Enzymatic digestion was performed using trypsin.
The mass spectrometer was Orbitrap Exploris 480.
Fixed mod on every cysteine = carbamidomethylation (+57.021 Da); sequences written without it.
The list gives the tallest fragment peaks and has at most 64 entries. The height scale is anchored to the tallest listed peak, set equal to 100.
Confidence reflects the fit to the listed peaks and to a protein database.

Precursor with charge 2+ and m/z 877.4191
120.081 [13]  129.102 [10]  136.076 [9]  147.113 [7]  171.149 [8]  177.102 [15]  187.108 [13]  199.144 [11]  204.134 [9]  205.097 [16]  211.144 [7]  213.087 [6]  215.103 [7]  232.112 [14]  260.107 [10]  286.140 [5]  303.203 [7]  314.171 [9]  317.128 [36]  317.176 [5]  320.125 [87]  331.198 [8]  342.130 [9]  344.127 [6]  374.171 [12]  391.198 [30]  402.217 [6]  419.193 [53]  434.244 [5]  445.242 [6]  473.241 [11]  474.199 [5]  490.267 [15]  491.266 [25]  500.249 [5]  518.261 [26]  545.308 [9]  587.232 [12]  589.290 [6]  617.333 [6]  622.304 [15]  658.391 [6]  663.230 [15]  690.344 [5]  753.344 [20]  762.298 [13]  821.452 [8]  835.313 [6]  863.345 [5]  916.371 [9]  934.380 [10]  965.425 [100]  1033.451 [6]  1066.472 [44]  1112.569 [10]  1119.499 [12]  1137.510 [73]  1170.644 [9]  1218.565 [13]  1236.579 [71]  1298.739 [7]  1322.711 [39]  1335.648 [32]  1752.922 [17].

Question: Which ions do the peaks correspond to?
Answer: y9 965.425; b3 320.125; y11 1137.510; y12 1236.579; b4 419.193; y10 1066.472; y13 1335.648; a4 391.198; b5 518.261; y5 491.266; y7 753.344; b2 205.097; y6 622.304; a5 490.267; int(PDMMGM) 663.230; a2 177.102; F immonium 120.081; y2-NH3 187.108; y12-H2O 1218.565; y11-H2O 1119.499; int(VV) 199.144; y1-H2O 129.102; y2 204.134; int(DVV) 314.171; int(VV-CO) 171.149; y3 303.203; int(DV) 215.103; y1 147.113; int(PD) 213.087; b6 617.333; int(PDM) 344.127; y4 434.244; b5-H2O 500.249

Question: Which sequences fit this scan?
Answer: {"GFDVVVATPDMMGMVGK": "firm"}

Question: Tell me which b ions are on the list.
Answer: b2, b3, b4, b5 and b6.

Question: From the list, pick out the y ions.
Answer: y1, y2, y3, y4, y5, y6, y7, y9, y10, y11, y12 and y13.